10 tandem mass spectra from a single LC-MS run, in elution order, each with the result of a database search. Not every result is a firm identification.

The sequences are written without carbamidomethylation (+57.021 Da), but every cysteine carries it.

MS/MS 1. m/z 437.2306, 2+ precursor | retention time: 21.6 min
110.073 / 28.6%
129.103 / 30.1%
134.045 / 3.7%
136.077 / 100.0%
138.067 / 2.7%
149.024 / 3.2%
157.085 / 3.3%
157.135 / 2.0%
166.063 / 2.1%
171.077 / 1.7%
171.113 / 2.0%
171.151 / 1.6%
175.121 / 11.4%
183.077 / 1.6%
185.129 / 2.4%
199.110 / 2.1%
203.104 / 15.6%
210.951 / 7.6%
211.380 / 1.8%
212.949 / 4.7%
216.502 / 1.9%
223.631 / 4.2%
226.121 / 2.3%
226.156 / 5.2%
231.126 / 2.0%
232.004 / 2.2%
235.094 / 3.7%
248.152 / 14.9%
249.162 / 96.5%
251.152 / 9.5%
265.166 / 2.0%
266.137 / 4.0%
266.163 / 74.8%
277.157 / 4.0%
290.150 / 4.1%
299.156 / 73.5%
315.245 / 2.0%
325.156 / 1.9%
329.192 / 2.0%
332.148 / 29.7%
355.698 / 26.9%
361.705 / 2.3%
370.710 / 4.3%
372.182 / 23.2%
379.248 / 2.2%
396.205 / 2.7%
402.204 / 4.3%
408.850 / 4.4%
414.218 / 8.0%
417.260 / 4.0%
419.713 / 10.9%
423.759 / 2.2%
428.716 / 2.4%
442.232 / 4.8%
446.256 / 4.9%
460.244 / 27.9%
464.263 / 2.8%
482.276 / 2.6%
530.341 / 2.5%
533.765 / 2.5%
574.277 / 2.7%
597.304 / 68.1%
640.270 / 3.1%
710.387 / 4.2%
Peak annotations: 134.045 is y1, 235.094 is y2, 332.148 is y3, 460.244 is y4, 597.304 is y5, 299.156 is y5++, 710.387 is y6, 355.698 is y6++, 277.157 is b2, 414.218 is b3, 370.710 is b6++, 442.232 is y4-H2O, 290.150 is y5-H2O++, 396.205 is b3-H2O, 361.705 is b6-H2O++, 249.162 is a2, 428.716 is precursor-NH3++, 171.113 is internal PT-CO, 199.110 is internal PT, 226.156 is internal KP, 251.152 is internal IH, 266.163 is internal HK, 379.248 is internal IHK, 464.263 is internal HKPT, 110.073 is imm. H, 136.077 is imm. Y
Top candidate: YIHKPTN(deam)
P(correct): 99%

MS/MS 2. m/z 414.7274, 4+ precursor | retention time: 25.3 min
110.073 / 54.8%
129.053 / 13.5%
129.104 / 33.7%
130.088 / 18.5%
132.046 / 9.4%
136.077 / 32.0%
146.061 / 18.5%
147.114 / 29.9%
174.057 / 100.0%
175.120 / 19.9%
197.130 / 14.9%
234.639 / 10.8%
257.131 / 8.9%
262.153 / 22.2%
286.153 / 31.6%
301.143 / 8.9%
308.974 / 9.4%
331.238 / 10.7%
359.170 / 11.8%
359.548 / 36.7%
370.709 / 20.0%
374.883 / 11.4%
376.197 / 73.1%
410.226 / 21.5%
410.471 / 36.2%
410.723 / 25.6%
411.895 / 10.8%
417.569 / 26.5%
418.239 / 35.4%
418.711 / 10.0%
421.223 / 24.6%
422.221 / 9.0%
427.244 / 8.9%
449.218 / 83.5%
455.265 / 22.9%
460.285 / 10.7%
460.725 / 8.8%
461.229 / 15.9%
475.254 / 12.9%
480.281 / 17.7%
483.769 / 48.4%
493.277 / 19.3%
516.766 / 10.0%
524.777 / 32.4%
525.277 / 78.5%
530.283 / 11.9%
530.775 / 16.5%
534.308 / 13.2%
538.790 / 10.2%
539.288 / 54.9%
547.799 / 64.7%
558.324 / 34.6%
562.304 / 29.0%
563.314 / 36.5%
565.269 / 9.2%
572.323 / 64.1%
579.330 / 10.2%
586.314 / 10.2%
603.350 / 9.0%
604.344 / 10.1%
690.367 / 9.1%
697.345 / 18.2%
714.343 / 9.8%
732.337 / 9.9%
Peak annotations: 175.120 is y1, 262.153 is y2, 376.197 is y3, 257.131 is y4++, 697.345 is y6, 483.769 is y8++, 547.799 is y9++, 604.344 is y10++, 286.153 is b2, 449.218 is b3, 562.304 is b4, 690.367 is b5, 480.281 is b7++, 572.323 is b9++, 359.170 is y3-NH3, 418.711 is y7-NH3++, 475.254 is y8-NH3++, 538.790 is y9-H2O++, 539.288 is y9-NH3++, 563.314 is b9-H2O++, 421.223 is a3, 534.308 is a4, 410.226 is precursor-H2O++++, 410.471 is precursor-NH3++++, 110.073 is imm. H, 136.077 is imm. Y, 410.723 is precursor-NH3++++ iso1
Top candidate: REYLQIRPSHNSR
P(correct): 99%

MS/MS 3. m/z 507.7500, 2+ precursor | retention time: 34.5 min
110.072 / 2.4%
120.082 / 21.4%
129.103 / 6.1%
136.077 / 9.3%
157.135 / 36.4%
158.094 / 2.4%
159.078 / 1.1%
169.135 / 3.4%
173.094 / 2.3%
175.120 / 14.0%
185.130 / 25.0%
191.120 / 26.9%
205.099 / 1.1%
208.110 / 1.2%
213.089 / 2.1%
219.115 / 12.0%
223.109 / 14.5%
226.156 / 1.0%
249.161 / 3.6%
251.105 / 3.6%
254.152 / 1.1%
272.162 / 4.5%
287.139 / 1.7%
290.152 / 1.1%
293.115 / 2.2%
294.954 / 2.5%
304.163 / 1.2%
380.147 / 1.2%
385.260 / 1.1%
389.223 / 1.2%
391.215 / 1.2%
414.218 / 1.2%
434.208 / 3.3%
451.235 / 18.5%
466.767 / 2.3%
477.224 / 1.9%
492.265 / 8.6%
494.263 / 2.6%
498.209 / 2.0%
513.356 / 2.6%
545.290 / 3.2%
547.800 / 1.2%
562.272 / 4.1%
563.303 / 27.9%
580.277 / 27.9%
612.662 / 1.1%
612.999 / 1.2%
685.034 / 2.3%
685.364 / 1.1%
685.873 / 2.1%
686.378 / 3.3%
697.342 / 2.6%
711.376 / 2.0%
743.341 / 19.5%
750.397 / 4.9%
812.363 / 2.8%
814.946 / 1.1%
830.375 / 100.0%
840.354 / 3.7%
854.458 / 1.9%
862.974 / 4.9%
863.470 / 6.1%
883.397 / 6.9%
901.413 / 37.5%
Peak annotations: 175.120 is y1, 304.163 is y2, 451.235 is y3, 580.277 is y4, 743.341 is y5, 830.375 is y6, 901.413 is y7, 185.130 is b2, 272.162 is b3, 158.094 is y1-NH3, 287.139 is y2-NH3, 434.208 is y3-NH3, 562.272 is y4-H2O, 812.363 is y6-H2O, 883.397 is y7-H2O, 254.152 is b3-H2O, 157.135 is a2, 159.078 is internal AS, 223.109 is internal SY-CO, 251.105 is internal SY, 293.115 is internal YE, 380.147 is internal SYE, 120.082 is imm. F, 136.077 is imm. Y
Top candidate: LASYEFER
P(correct): 90%

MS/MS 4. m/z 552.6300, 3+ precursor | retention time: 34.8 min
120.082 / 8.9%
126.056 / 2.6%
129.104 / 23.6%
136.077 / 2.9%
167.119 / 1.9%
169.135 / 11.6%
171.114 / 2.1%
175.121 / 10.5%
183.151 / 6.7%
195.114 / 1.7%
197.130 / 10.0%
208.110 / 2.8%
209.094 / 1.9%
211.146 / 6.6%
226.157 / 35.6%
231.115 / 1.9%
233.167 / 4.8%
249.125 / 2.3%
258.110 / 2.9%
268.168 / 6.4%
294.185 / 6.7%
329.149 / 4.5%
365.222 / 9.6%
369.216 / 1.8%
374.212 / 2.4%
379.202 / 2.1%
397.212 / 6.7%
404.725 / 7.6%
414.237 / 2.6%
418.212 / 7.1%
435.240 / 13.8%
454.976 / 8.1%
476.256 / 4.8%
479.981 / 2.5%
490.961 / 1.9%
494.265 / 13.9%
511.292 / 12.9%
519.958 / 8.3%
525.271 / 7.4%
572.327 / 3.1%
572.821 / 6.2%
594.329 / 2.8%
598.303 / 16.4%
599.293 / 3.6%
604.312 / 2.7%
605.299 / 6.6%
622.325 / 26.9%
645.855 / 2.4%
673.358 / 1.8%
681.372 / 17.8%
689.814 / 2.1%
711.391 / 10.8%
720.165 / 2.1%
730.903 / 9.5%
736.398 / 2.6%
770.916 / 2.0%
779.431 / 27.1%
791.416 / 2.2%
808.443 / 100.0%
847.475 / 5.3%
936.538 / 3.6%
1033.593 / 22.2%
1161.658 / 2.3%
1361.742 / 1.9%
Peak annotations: 175.121 is y1, 435.240 is y3, 598.303 is y4, 711.391 is y5, 808.443 is y6, 404.725 is y6++, 936.538 is y7, 1033.593 is y8, 1161.658 is y9, 645.855 is y10++, 1361.742 is y11, 681.372 is y11++, 730.903 is y12++, 779.431 is y13++, 519.958 is y13+++, 195.114 is b2, 294.185 is b3, 365.222 is b4, 494.265 is b5, 622.325 is b6, 847.475 is b8, 418.212 is y3-NH3, 791.416 is y6-NH3, 572.821 is y9-NH3++, 770.916 is y13-NH3++, 476.256 is b5-H2O, 604.312 is b6-H2O, 605.299 is b6-NH3, 167.119 is a2, 594.329 is a6, 169.135 is internal PV-CO, 171.114 is internal VA, 183.151 is internal PL-CO, 197.130 is internal PV, 211.146 is internal PL, 226.157 is internal PK, 258.110 is internal EQ, 268.168 is internal PVA, 329.149 is internal AEQ, 374.212 is internal PLY, 397.212 is internal PVAE, 525.271 is internal PVAEQ, 136.077 is imm. Y
Top candidate: PPVAEQPKPLYPYR via the M+1 peak
P(correct): 90%

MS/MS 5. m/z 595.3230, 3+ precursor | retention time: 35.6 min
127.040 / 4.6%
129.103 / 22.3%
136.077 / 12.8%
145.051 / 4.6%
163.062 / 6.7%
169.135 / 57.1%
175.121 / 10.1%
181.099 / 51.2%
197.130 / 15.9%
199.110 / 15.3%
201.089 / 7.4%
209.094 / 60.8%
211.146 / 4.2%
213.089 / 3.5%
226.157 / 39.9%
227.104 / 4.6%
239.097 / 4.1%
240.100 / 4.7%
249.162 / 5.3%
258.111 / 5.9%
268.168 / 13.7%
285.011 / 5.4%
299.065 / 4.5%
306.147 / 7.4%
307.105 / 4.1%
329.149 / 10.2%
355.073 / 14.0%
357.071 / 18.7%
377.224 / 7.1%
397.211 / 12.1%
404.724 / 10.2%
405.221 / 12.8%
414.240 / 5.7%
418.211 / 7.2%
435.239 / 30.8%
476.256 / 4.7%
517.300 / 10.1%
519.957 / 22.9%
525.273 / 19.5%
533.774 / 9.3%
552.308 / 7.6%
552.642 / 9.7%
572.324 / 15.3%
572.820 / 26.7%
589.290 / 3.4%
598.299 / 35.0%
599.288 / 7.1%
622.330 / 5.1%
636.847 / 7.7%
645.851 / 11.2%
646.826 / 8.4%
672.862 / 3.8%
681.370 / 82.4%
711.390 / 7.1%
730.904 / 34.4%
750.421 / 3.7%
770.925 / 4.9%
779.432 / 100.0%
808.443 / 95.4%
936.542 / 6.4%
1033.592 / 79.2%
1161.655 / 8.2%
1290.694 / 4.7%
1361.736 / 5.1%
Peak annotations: 175.121 is y1, 435.239 is y3, 598.299 is y4, 711.390 is y5, 808.443 is y6, 404.724 is y6++, 936.542 is y7, 1033.592 is y8, 517.300 is y8++, 1161.655 is y9, 1290.694 is y10, 645.851 is y10++, 1361.736 is y11, 681.370 is y11++, 730.904 is y12++, 779.432 is y13++, 519.957 is y13+++, 552.308 is y14+++, 227.104 is b2, 418.211 is y3-NH3, 572.820 is y9-NH3++, 636.847 is y10-H2O++, 672.862 is y11-NH3++, 770.925 is y13-NH3++, 209.094 is b2-H2O, 306.147 is b3-H2O, 405.221 is b4-H2O, 476.256 is b5-H2O, 199.110 is a2, 169.135 is internal PV-CO, 197.130 is internal PV, 201.089 is internal AE, 211.146 is internal PL, 226.157 is internal PK, 240.100 is internal EQ-H2O, 258.111 is internal EQ, 268.168 is internal PVA, 329.149 is internal AEQ, 397.211 is internal PVAE, 525.273 is internal PVAEQ, 622.330 is internal PPVAEQ, 136.077 is imm. Y, 552.642 is y14+++ iso1
Top candidate: EPPVAEQPKPLYPYR
P(correct): 99%

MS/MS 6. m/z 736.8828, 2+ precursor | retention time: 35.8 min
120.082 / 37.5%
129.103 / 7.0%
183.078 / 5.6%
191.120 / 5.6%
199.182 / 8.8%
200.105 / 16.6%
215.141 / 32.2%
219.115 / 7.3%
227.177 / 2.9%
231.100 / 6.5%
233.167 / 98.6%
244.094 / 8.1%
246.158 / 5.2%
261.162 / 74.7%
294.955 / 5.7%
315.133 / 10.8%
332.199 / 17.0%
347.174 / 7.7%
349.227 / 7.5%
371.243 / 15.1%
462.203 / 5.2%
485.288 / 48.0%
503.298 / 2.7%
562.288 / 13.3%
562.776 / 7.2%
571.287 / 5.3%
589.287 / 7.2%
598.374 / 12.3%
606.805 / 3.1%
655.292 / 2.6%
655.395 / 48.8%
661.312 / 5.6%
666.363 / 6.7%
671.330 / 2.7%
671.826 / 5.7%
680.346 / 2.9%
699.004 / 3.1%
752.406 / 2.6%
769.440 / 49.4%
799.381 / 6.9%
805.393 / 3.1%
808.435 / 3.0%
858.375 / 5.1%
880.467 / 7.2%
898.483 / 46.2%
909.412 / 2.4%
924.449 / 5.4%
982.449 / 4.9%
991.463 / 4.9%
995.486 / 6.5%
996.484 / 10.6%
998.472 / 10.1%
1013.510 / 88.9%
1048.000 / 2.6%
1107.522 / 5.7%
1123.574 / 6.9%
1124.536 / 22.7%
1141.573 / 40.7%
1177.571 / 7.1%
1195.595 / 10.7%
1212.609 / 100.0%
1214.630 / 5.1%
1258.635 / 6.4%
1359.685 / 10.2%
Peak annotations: 215.141 is y2, 371.243 is y3, 485.288 is y4, 598.374 is y5, 655.395 is y6, 769.440 is y7, 898.483 is y8, 1013.510 is y9, 1141.573 is y10, 571.287 is y10++, 1212.609 is y11, 606.805 is y11++, 1359.685 is y12, 680.346 is y12++, 261.162 is b2, 332.199 is b3, 1258.635 is b11, 752.406 is y7-NH3, 880.467 is y8-H2O, 996.484 is y9-NH3, 1124.536 is y10-NH3, 562.288 is y10-H2O++, 562.776 is y10-NH3++, 1195.595 is y11-NH3, 671.330 is y12-H2O++, 671.826 is y12-NH3++, 858.375 is b8-NH3, 233.167 is a2, 191.120 is internal FA-CO, 200.105 is internal AQ, 219.115 is internal FA, 244.094 is internal QD, 315.133 is internal AQD, 347.174 is internal FAQ, 462.203 is internal FAQD, 120.082 is imm. F
Top candidate: IFAQDENGINRPV
P(correct): 99%

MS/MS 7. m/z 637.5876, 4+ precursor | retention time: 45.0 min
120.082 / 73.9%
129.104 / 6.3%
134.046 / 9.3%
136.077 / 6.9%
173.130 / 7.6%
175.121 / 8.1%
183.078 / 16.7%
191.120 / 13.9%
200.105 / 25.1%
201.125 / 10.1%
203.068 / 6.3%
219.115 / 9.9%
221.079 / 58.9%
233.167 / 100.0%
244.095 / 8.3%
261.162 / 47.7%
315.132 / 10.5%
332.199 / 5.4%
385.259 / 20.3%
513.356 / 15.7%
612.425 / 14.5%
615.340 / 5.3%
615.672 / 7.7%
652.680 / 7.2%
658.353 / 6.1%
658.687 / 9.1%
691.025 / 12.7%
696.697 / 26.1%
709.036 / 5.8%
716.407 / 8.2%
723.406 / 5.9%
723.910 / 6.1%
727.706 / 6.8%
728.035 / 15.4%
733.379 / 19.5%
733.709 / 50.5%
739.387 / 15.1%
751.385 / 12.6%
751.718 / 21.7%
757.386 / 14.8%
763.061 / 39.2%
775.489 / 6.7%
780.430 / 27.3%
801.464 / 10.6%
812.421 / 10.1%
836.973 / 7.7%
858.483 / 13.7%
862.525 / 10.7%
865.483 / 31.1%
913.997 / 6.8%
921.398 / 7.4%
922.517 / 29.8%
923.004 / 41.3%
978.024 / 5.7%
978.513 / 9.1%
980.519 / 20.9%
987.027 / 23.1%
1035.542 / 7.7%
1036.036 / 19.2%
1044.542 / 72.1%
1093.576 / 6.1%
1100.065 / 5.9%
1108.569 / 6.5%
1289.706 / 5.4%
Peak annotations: 1289.706 is y11, 723.406 is y12++, 780.430 is y13++, 836.973 is y14++, 865.483 is y15++, 615.340 is y16+++, 987.027 is y17++, 658.353 is y17+++, 1044.542 is y18++, 696.697 is y18+++, 1108.569 is y19++, 739.387 is y19+++, 763.061 is y20+++, 261.162 is b2, 332.199 is b3, 913.997 is y16-NH3++, 978.024 is y17-H2O++, 978.513 is y17-NH3++, 1035.542 is y18-H2O++, 1036.036 is y18-NH3++, 1100.065 is y19-NH3++, 233.167 is a2, 191.120 is internal FA-CO, 200.105 is internal AQ, 219.115 is internal FA, 244.095 is internal QD, 315.132 is internal AQD, 120.082 is imm. F, 136.077 is imm. Y, 615.672 is y16+++ iso1, 658.687 is y17+++ iso1, 723.910 is y12++ iso1
Top candidate: IFAQDENGINRPVCSYVKPLRA
P(correct): 99%

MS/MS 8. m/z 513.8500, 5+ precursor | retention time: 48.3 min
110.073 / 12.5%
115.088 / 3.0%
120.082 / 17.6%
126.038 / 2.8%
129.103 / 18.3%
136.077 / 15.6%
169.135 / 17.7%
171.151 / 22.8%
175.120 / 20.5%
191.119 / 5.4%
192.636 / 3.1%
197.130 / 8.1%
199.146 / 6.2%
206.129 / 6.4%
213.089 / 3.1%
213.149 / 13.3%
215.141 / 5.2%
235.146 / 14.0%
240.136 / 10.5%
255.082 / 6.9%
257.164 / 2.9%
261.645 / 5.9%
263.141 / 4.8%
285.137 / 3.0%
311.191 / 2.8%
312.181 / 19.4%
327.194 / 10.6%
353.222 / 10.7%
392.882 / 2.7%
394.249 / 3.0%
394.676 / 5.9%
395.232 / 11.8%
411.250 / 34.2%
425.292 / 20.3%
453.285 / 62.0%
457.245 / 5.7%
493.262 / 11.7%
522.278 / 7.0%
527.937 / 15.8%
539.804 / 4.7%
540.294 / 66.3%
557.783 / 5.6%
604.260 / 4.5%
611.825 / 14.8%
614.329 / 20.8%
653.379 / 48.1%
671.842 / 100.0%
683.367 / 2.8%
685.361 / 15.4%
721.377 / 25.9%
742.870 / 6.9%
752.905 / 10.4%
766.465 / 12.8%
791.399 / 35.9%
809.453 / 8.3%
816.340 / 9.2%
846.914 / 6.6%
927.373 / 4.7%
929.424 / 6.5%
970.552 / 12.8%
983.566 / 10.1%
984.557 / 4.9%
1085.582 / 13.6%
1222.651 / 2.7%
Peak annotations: 175.120 is y1, 312.181 is y2, 411.250 is y3, 206.129 is y3++, 540.294 is y4, 653.379 is y5, 327.194 is y5++, 766.465 is y6, 970.552 is y8, 1085.582 is y9, 1222.651 is y10, 611.825 is y10++, 685.361 is y11++, 457.245 is y11+++, 742.870 is y12++, 791.399 is y13++, 527.937 is y13+++, 261.645 is y4-H2O++, 846.914 is y14-H2O++, 169.135 is internal PV-CO, 197.130 is internal PV, 213.089 is internal PD, 285.137 is internal FH, 110.073 is imm. H, 120.082 is imm. F
Top candidate: (ac)-KPVPCACEPDFHDGFLLEVHR
P(correct): 99%

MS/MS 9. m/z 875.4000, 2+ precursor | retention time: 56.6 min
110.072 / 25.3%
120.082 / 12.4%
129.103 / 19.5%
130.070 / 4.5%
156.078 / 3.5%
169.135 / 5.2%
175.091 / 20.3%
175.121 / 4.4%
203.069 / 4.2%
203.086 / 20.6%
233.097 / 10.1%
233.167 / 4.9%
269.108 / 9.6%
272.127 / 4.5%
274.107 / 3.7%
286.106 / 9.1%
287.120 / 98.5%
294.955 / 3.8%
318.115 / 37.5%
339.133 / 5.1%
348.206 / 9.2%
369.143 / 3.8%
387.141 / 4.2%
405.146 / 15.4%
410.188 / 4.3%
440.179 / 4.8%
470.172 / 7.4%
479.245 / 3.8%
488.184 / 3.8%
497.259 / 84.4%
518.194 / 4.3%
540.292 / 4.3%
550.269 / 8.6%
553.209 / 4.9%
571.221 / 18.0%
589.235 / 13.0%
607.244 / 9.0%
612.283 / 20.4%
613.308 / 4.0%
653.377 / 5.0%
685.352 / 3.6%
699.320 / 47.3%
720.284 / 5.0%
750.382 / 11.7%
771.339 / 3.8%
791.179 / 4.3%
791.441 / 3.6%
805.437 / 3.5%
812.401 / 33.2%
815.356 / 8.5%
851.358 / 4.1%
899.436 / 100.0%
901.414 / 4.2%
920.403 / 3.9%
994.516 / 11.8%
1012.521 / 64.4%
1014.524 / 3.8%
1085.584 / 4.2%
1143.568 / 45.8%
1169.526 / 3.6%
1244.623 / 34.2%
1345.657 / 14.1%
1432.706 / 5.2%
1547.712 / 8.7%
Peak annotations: 287.120 is y2, 497.259 is y4, 612.283 is y5, 699.320 is y6, 812.401 is y7, 899.436 is y8, 1012.521 is y9, 1143.568 is y10, 1244.623 is y11, 1345.657 is y12, 1432.706 is y13, 1547.712 is y14, 203.086 is b2, 318.115 is b3, 405.146 is b4, 607.244 is b6, 269.108 is y2-H2O, 479.245 is y4-H2O, 994.516 is y9-H2O, 387.141 is b4-H2O, 488.184 is b5-H2O, 589.235 is b6-H2O, 720.284 is b7-H2O, 920.403 is b9-H2O, 175.091 is a2, 203.069 is internal DS, 233.097 is internal TM, 274.107 is internal ADS, 348.206 is internal PIH, 110.072 is imm. H
Top candidate: MADSTTMLSISDPIHM
P(correct): 99%

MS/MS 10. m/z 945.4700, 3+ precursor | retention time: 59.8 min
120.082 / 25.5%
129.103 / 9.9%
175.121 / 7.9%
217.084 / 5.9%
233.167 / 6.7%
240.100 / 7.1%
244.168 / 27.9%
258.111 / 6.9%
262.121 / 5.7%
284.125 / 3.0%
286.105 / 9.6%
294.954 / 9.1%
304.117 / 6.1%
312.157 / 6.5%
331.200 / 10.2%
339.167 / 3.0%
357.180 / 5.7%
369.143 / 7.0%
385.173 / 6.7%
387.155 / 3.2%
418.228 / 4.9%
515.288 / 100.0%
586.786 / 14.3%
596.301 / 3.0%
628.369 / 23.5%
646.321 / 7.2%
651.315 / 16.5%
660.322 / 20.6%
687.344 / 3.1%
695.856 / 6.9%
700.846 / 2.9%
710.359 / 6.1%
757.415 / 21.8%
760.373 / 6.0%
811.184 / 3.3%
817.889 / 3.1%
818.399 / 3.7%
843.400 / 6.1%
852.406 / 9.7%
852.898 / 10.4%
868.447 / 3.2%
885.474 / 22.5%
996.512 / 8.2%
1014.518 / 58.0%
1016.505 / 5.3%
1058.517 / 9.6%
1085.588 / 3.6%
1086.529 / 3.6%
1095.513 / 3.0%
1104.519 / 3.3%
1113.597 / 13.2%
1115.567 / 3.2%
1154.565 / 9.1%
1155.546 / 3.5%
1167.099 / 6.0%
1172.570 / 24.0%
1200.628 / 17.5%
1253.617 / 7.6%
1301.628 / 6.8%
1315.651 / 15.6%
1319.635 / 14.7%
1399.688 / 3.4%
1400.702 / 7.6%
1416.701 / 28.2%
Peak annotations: 244.168 is y2, 331.200 is y3, 418.228 is y4, 515.288 is y5, 628.369 is y6, 757.415 is y7, 885.474 is y8, 1014.518 is y9, 1113.597 is y10, 1200.628 is y11, 1315.651 is y12, 1416.701 is y13, 687.344 is b6, 1172.570 is b10, 1319.635 is b11, 660.322 is b11++, 817.889 is b14++, 129.103 is y1-H2O, 868.447 is y8-NH3, 996.512 is y9-H2O, 1399.688 is y13-NH3, 1154.565 is b10-H2O, 1155.546 is b10-NH3, 1301.628 is b11-H2O, 651.315 is b11-H2O++, 1400.702 is b12-H2O, 852.406 is b15-H2O++, 852.898 is b15-NH3++, 1095.513 is b19-NH3++, 217.084 is internal TD, 240.100 is internal EQ-H2O, 258.111 is internal EQ, 286.105 is internal TDS-H2O, 304.117 is internal TDS, 339.167 is internal VEQ-H2O, 357.180 is internal VEQ, 369.143 is internal EQE-H2O, 387.155 is internal EQE, 120.082 is imm. F
Top candidate: IIDDVMKELN(deam)FVTDSVEQELPSSPK
P(correct): 70%
Next best: IIDDVMKELNFVTDSVEQELPSSPK via the M+1 peak (20%)
Deamidation and a 13C precursor both add about 1 Da.

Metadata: This one is from Homo sapiens. Fragmentation used: HCD.